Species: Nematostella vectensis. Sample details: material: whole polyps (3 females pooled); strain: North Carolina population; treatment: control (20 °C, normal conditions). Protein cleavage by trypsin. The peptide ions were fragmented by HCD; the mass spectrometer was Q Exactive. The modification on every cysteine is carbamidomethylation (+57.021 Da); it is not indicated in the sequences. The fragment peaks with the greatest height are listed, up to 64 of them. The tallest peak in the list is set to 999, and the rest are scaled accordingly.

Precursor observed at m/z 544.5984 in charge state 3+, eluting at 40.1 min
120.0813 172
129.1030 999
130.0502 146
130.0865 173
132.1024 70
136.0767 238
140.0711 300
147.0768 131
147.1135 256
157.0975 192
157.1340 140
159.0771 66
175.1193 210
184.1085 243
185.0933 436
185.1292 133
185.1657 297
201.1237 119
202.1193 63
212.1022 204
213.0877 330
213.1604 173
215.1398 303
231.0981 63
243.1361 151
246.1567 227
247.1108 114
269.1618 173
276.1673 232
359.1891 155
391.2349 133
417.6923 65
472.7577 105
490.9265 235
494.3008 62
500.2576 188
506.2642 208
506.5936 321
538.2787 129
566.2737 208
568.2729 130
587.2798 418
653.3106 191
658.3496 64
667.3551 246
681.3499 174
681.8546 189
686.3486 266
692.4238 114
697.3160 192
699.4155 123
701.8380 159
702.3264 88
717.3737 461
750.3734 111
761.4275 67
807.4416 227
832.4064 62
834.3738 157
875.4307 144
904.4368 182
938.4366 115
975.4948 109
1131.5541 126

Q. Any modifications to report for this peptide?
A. None.

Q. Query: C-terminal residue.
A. It is arginine (R).

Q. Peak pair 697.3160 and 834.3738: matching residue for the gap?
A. The gap equals 137.0578 and corresponds to histidine (H), which has a residue mass of 137.0589.

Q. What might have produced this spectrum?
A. QTPSSPTVHEYETR (near certain)

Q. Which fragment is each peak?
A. 136.0767 Imm-Y, 175.1193 y_1, 202.1193 a_2, 212.1022 b_2-H2O, 213.0877 b_2-NH3, 276.1673 y_2, 417.6923 y_6(2+), 566.2737 y_9(2+), 568.2729 y_4, 653.3106 y_11(2+), 697.3160 y_5, 701.8380 y_12(2+), 834.3738 y_6, 1131.5541 y_9

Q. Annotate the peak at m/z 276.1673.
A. That's y_2 at m/z 276.1673, in other words the last 2 residues (TR), charge 1+.